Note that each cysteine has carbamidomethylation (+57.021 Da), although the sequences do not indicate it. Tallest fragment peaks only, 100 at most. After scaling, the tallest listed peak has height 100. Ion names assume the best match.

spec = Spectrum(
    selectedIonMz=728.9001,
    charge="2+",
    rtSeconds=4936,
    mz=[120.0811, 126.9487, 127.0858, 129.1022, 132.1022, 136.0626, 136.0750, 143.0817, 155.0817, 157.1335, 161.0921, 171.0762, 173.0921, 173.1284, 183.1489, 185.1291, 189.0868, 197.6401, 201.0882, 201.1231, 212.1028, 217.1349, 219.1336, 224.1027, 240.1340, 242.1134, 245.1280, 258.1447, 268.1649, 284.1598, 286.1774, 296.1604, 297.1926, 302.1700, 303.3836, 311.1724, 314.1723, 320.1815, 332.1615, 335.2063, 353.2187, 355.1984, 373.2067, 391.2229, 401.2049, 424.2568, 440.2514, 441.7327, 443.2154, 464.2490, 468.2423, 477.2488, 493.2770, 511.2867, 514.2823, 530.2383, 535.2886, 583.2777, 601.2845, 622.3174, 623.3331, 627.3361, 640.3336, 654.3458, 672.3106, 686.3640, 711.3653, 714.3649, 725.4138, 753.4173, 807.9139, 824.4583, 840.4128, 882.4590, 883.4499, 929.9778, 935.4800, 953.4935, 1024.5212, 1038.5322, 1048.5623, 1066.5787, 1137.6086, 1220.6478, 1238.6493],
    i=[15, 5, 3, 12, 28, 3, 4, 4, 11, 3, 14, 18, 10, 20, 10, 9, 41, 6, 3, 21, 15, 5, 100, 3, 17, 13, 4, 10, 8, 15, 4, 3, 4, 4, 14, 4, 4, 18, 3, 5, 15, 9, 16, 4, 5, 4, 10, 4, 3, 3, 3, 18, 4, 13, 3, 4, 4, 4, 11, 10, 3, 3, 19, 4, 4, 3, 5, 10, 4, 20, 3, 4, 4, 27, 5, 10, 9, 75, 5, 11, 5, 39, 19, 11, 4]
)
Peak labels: 132.10 -> y1, 219.13 -> y2, 320.18 -> y3, 391.22 -> y4, 240.13 -> b2, 353.22 -> b3, 440.25 -> b4, 511.29 -> b5, 640.33 -> b6, 753.42 -> b7, 882.46 -> b8, 441.73 -> b8 2+, 953.49 -> b9, 477.25 -> b9 2+, 1066.58 -> b10, 1137.61 -> b11, 1238.65 -> b12, 201.12 -> y2-H2O, 302.17 -> y3-H2O, 373.21 -> y4-H2O, 686.36 -> y7-H2O, 335.21 -> b3-H2O, 493.28 -> b5-H2O, 622.32 -> b6-H2O, 935.48 -> b9-H2O, 468.24 -> b9-H2O 2+, 1048.56 -> b10-H2O, 1220.65 -> b12-H2O, 654.35 -> b13-H2O 2+, 155.08 -> internal-AT-H2O, 157.13 -> internal-AL-CO, 161.09 -> internal-TS-CO, 171.08 -> internal-TS-H2O, 173.09 -> internal-AT, 185.13 -> internal-AL, 189.09 -> internal-TS, 201.09 -> internal-AE, 268.16 -> internal-LAT-H2O, 286.18 -> internal-LAT, 296.16 -> internal-AEI-H2O, 314.17 -> internal-AEI, 401.20 -> internal-LSAE, 443.22 -> internal-AEIE
Peptide: [-17.0265]-QKLSAEIEALATSL (99%)
Formula: C64H109N15O23
Calculated monoisotopic mass: 1455.7821 Da
Mass error: +2.5 ppm
Intensity explained: 70%
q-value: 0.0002
Measured neutral mass: 1455.786 Da

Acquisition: The digestion used trypsin. Note that fragmentation was by HCD.